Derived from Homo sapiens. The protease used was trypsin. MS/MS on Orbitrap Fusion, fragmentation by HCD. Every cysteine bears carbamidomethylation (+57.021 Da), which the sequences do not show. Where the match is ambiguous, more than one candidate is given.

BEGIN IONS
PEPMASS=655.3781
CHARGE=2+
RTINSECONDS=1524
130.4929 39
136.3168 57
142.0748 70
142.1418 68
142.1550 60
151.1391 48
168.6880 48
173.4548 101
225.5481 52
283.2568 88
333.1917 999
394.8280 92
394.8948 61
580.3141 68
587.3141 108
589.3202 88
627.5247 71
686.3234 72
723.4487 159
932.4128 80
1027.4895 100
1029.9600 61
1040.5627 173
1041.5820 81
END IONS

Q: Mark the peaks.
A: 151.14 y1, 283.26 y2, 723.45 y6, 1040.56 y9, 589.32 y10++, 587.31 b5, 1027.49 b9, 580.31 b10++

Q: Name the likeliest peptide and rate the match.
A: K(+4.03)HTTDPDIDK(+4.03)K(+4.03) [0.99]